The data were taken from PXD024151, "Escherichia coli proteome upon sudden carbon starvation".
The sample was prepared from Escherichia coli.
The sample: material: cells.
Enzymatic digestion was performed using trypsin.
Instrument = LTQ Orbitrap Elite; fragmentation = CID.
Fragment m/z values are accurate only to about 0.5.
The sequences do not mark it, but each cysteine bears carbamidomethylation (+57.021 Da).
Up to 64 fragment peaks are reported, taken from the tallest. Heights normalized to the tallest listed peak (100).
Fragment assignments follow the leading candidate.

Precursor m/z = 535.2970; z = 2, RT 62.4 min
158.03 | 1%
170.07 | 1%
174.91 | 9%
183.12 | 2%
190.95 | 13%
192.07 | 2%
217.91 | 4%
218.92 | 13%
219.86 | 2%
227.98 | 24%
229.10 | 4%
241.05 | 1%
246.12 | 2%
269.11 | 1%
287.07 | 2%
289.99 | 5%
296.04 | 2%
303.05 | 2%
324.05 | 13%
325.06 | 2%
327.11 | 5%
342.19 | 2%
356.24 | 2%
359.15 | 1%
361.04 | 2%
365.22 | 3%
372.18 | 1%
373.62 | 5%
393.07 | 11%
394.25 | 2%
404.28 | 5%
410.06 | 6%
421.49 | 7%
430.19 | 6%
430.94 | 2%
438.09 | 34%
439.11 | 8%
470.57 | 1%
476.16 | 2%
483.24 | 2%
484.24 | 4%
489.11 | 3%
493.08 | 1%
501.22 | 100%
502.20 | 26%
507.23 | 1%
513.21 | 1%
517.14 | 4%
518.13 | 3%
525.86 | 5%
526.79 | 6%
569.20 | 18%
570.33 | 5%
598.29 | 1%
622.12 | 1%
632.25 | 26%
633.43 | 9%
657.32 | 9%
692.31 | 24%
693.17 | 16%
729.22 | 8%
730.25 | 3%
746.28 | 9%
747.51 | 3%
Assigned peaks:
174.91 → y1
404.28 → y3
501.22 → y4
632.25 → y5
746.28 → y6
373.62 → y6++
430.19 → y7++
324.05 → b3
438.09 → b4
569.20 → b5
483.24 → y4-H2O
484.24 → y4-NH3
729.22 → y6-NH3
296.04 → a3
439.11 → b4 isotope
502.20 → y4 isotope
570.33 → b5 isotope
633.43 → y5 isotope
730.25 → y6-NH3 isotope
Proposed sequence: [Gln->pyro-Glu]-QVLNMPTKR
Match probability: 0.99
Modified residues: cyclisation to pyroglutamate on the N-terminus
Chemical formula: C46H80N14O13S
Precursor mass error: +4.2 ppm
Intensity explained: 59%
Precursor neutral mass: 1068.579 Da
Order not shown by the fragments: Q1-V2, T7-K8